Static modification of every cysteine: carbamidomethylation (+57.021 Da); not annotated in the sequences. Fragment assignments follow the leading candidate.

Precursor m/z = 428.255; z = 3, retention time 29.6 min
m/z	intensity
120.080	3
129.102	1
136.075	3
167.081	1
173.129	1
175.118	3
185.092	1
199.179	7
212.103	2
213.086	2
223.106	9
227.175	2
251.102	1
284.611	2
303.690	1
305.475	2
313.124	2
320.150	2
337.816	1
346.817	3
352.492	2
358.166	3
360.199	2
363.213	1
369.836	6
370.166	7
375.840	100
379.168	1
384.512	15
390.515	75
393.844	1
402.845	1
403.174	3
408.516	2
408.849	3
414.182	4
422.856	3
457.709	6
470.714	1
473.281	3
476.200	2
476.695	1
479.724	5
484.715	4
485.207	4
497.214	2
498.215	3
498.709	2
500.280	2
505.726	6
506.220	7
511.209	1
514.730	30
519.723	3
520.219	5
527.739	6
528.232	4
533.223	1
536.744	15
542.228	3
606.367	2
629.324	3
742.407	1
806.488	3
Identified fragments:
129.102 → y(1)-H2O
136.075 → imm(Y)
223.106 → a(2)
251.102 → b(2)
303.690 → y(5)²⁺
606.367 → y(5)
806.488 → y(7)
Sequences that fit:
1) SYLISLPHKPK | likely, 80%
Precursor neutral mass: 1281.743 Da

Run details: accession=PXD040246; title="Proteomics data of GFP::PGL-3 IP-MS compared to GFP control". Sample source (organism): Caenorhabditis elegans. Sample conditions: material: embryos; treatment: heat stress (26 °C); extract: GFP-Trap immunoprecipitation. Digestion: trypsin. The fragmentation method was HCD, and the measurements were made on Orbitrap Exploris 480.